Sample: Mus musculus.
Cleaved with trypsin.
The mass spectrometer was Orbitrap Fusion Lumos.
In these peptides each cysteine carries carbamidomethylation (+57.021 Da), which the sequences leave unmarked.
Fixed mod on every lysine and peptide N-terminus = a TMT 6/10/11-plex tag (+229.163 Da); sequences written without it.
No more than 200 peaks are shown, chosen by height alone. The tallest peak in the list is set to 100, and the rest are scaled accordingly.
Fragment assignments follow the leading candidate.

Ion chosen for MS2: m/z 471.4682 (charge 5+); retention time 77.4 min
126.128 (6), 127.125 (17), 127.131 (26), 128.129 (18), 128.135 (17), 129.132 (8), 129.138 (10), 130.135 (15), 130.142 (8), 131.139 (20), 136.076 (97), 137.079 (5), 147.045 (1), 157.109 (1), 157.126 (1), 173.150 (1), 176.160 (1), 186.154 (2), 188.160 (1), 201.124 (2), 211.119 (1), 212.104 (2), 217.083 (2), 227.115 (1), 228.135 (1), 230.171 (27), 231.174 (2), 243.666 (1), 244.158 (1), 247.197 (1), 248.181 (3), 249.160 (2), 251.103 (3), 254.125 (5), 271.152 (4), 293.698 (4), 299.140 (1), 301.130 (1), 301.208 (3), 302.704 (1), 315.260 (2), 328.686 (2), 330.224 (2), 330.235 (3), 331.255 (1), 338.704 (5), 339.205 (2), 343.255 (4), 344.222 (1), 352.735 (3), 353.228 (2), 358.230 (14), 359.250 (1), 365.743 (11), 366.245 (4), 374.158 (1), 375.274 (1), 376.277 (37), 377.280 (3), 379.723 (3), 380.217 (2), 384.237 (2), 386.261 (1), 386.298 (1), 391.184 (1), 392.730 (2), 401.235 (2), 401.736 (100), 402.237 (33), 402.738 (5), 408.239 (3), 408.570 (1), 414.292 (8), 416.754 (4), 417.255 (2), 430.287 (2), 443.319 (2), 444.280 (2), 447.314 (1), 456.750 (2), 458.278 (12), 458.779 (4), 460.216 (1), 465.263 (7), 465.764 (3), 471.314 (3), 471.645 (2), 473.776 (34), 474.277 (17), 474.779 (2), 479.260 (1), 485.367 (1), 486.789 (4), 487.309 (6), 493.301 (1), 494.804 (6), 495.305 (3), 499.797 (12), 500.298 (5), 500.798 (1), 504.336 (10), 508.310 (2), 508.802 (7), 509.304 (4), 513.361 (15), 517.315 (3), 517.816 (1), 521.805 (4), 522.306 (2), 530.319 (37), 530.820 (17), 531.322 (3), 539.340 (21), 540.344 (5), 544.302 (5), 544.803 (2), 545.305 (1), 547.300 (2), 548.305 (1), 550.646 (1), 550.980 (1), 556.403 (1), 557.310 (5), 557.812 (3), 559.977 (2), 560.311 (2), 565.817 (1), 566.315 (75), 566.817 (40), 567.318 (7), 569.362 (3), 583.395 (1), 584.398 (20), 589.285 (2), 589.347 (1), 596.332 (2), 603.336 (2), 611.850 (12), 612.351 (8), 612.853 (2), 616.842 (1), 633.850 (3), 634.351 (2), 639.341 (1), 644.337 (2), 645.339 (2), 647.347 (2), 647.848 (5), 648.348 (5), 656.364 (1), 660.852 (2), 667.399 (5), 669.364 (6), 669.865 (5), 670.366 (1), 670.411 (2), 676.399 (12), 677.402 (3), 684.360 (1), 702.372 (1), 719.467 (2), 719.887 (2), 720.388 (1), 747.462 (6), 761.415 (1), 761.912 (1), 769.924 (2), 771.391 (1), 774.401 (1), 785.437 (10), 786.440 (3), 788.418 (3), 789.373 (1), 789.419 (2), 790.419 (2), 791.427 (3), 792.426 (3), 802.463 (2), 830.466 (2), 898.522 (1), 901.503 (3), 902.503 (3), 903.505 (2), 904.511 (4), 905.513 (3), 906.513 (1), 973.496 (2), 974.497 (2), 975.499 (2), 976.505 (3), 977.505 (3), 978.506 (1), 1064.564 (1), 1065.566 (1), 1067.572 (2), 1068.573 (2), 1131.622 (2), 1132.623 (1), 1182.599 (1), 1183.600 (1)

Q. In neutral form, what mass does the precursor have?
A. Take the m/z, subtract 1.00728, multiply what remains by 5, and you get 2352.305 Da.

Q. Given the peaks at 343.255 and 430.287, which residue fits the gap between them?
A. The two peaks differ by 87.032; this matches serine (S), residue mass 87.032.

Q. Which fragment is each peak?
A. 376.277: y1+ | 539.340: y2+ | 676.399: y3+ | 338.704: y3++ | 416.754: y4++ | 473.776: y5++ | 530.319: y6++ | 611.850: y7++ | 408.239: y7+++ | 669.364: y8++ | 719.887: y9++ | 343.255: b1+ | 430.287: b2+ | 293.698: b3++ | 344.222: b4++ | 802.463: b5+ | 401.736: b5++ | 458.278: b6++ | 508.802: b7++ | 1131.622: b8+ | 566.315: b8++ | 647.848: b9++ | 761.415: b11++ | 559.977: b12+++ | 359.250: y1-NH3+ | 465.263: y5-NH3++ | 521.805: y6-NH3++ | 603.336: y7-NH3++ | 660.852: y8-NH3++ | 569.362: b3-NH3+ | 670.411: b4-NH3+ | 785.437: b5-NH3+ | 392.730: b5-H2O++ | 898.522: b6-NH3+ | 499.797: b7-H2O++ | 557.310: b8-H2O++ | 639.341: b9-NH3++ | 315.260: a1+ | 217.083: internal TD | 228.135: internal LN | 271.152: internal NR | 301.130: internal HY | 384.237: internal LNR | 460.216: internal SRTD | 547.300: internal YLNR | 136.076: imm Y | 230.171: whole tag | 126.128: tag reporter | 127.125: tag reporter | 127.131: tag reporter | 128.129: tag reporter | 128.135: tag reporter | 129.132: tag reporter | 129.138: tag reporter | 130.135: tag reporter | 130.142: tag reporter | 131.139: tag reporter | 137.079: imm Y 13C | 231.174: whole tag 13C | 339.205: y3++ 13C | 377.280: y1+ 13C | 402.237: b5++ 13C | 402.738: b5++ 13C2 | 408.570: y7+++ 13C | 417.255: y4++ 13C | 458.779: b6++ 13C | 465.764: y5-NH3++ 13C | 474.277: y5++ 13C | 474.779: y5++ 13C2 | 500.298: b7-H2O++ 13C | 500.798: b7-H2O++ 13C2 | 509.304: b7++ 13C | 522.306: y6-NH3++ 13C | 530.820: y6++ 13C | 531.322: y6++ 13C2 | 540.344: y2+ 13C | 557.812: b8-H2O++ 13C | 560.311: b12+++ 13C | 566.817: b8++ 13C | 567.318: b8++ 13C2 | 612.351: y7++ 13C | 612.853: y7++ 13C2 | 648.348: b9++ 13C | 669.865: y8++ 13C | 670.366: y8++ 13C2 | 677.402: y3+ 13C | 720.388: y9++ 13C | 761.912: b11++ 13C | 786.440: b5-NH3+ 13C | 1132.623: b8+ 13C

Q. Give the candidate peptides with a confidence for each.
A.
  LSRTDLTDYLNRHYK (99%)

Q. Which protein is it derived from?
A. Cytochrome b-c1 complex subunit 1, mitochondrial (Uqcrc1, Q9CZ13), residues 211 to 225.

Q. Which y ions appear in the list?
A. y1, y2, y3, y4, y5, y6, y7, y8 and y9.

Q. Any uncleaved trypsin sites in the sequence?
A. The sequence shows 2: after R3 and R12.

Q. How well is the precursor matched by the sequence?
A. Calculated m/z 471.4664 implies an error of +3.8 ppm.